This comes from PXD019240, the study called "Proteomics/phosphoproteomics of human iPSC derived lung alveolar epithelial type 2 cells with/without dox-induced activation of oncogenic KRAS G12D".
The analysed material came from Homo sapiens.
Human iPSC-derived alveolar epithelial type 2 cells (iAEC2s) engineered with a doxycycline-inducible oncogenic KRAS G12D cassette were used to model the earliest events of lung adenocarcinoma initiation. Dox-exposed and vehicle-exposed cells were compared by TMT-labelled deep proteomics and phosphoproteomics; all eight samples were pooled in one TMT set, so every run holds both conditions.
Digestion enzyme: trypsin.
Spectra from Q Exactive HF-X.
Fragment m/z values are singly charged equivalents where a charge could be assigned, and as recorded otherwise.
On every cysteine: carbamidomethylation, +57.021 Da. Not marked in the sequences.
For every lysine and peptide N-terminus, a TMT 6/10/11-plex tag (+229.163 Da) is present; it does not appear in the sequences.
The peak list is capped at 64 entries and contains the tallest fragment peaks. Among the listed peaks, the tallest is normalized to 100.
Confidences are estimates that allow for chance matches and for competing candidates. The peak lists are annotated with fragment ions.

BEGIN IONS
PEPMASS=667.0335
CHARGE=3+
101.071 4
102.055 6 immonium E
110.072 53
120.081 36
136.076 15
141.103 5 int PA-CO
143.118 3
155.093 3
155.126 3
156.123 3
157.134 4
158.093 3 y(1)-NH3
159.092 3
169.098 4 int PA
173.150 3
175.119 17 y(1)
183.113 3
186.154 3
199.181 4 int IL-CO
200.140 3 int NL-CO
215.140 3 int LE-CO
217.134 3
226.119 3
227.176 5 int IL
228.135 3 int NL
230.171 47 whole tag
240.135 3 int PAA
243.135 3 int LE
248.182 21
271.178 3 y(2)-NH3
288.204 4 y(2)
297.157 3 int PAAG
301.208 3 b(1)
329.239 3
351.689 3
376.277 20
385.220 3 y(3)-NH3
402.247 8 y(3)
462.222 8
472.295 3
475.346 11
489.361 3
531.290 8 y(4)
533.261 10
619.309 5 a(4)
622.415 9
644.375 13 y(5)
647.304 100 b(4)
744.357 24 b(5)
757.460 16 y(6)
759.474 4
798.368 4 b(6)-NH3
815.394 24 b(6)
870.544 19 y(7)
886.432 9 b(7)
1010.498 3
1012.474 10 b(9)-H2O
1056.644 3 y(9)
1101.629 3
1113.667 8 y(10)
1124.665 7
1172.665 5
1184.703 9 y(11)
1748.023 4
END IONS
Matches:
- ACAN[+0.9840]PAAGSVILLENLR, probability 30%